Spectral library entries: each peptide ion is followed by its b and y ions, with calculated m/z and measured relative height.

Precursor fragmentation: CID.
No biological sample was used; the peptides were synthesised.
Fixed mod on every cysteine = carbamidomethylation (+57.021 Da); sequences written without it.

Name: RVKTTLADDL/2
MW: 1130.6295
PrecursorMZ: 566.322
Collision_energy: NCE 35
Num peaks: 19
247.129 5 y2
256.177 3 b2
350.229 1 b6++
362.156 2 y3
384.272 8 b3
385.748 7 b7++
433.193 4 y4
443.261 38 b8++
485.319 3 b4
500.775 100 b9++
546.277 2 y5
586.367 4 b5
647.325 1 y6
699.451 22 b6
748.372 2 y7
770.488 18 b7
876.467 1 y8
885.515 8 b8
1000.542 2 b9

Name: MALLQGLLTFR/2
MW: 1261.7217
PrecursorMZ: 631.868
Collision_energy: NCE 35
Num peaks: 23
203.085 7 b2
316.169 42 b3
322.187 19 y2
353.716 2 y6++
417.745 4 y7++
423.235 54 y3
429.253 25 b4
474.287 5 y8++
530.829 30 y9++
536.319 45 y4
557.312 37 b5
566.348 4 y10++
614.333 11 b6
649.403 13 y5
706.425 100 y6
727.417 20 b7
834.483 80 y7
840.501 32 b8
941.549 11 b9
947.567 38 y8
1060.651 10 y9
1088.617 4 b10
1131.688 2 y10

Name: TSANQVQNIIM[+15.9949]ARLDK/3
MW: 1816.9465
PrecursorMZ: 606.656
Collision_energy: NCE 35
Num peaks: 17
189.087 3 b2
374.167 3 b4
375.224 2 y3
431.744 3 y7++
502.226 3 b5
531.325 2 y4
545.308 7 y9++
601.294 5 b6
658.871 32 y11++
722.901 20 y12++
749.397 2 y6
778.914 1 b14++
779.922 59 y13++
815.441 100 y14++
836.428 3 b15++
858.957 15 y15++
862.482 1 y7

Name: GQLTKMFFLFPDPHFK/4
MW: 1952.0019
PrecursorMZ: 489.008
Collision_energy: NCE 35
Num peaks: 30
186.087 11 b2
264.661 49 b5++
294.181 1 y2
299.171 4 b3
334.180 1 y8+++
370.690 17 y6++
383.203 4 y9+++
400.219 2 b4
403.715 5 b7++
431.240 2 y3
432.225 5 y10+++
444.224 23 y7++
477.249 5 b8++
500.766 9 y8++
518.604 2 y12+++
528.293 5 y4
533.791 4 b9++
552.286 40 y13+++
553.950 2 b14+++
574.300 7 y9++
589.981 100 y14+++
607.326 3 b10++
647.835 2 y10++
659.354 2 b6
713.365 11 b12++
740.373 12 y6
806.423 2 b7
887.441 1 y7
1066.575 1 b9
1213.644 1 b10

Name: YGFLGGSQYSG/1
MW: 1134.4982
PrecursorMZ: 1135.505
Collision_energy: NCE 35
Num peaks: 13
454.193 1 y4
538.266 4 b5
541.225 3 y5
595.287 8 b6
598.247 4 y6
655.268 33 y7
682.320 10 b7
768.352 36 y8
810.378 47 b8
915.421 24 y9
972.442 5 y10
973.441 100 b9
1060.473 83 b10

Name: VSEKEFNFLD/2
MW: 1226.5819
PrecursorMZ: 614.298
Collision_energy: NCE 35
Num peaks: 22
187.108 2 b2
247.129 24 y2
316.150 3 b3
394.197 14 y3
417.703 1 b7++
444.245 7 b4
456.727 1 y7++
491.237 57 b8++
508.240 17 y4
521.248 5 y8++
547.779 100 b9++
564.764 5 y9++
573.288 16 b5
655.309 6 y5
720.356 33 b6
784.351 5 y6
834.399 35 b7
912.446 7 y7
981.468 100 b8
1041.489 11 y8
1094.552 3 b9
1128.521 5 y9

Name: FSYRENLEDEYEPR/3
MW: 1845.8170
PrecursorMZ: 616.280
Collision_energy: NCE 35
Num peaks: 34
235.108 5 b2
272.172 38 y2
277.640 1 b4++
282.642 3 y4++
347.164 1 y5++
398.171 1 b3
399.182 3 b6++
401.214 38 y3
404.677 11 y6++
455.725 12 b7++
469.199 6 y7++
520.246 60 b8++
525.741 6 y8++
554.272 6 b4
564.278 95 y4
577.759 40 b9++
582.762 3 y9++
642.281 53 b10++
647.283 1 y10++
683.315 5 b5
693.320 30 y5
723.812 19 b11++
725.334 6 y11++
788.334 25 b12++
797.358 18 b6
806.866 25 y12++
808.347 100 y6
836.860 1 b13++
850.382 14 y13++
910.442 27 b7
937.390 23 y7
1039.484 19 b8
1154.511 5 b9
1283.554 4 b10

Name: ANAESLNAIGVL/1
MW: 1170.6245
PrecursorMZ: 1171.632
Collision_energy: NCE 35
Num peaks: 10
586.283 4 b6
699.440 3 y7
700.326 3 b7
771.363 8 b8
884.447 32 b9
915.515 1 y9
941.469 11 b10
986.552 1 y10
1040.537 100 b11
1100.595 1 y11

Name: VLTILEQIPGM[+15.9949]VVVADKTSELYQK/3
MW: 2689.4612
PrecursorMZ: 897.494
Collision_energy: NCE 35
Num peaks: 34
314.207 3 b3
427.292 4 b4
438.235 3 y3
498.772 2 y8++
540.376 5 b5
551.319 4 y4
556.285 2 y9++
591.804 2 y10++
641.338 3 y11++
669.418 6 b6
680.361 6 y5
690.872 1 y12++
740.406 1 y13++
767.393 3 y6
797.477 12 b7
813.924 2 y14++
842.435 5 y15++
868.441 4 y7
890.961 5 y16++
910.561 8 b8
912.021 1 b17++
947.503 68 y17++
962.545 1 b18++
996.536 7 y8
1011.532 57 y18++
1076.054 100 y19++
1111.563 4 y9
1127.124 1 b21++
1132.596 82 y20++
1182.600 5 y10
1189.138 12 y21++
1239.662 18 y22++
1281.668 5 y11
1380.737 1 y12

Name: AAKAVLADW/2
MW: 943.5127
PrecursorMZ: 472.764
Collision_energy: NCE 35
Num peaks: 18
143.081 2 b2
205.097 59 y1
271.176 5 b3
277.687 60 b6++
320.124 70 y2
342.214 14 b4
370.719 5 b8++
391.161 49 y3
401.727 2 y7++
437.245 5 y8++
441.282 81 b5
504.245 62 y4
554.366 60 b6
603.314 11 y5
625.403 71 b7
674.351 10 y6
740.430 100 b8
802.446 11 y7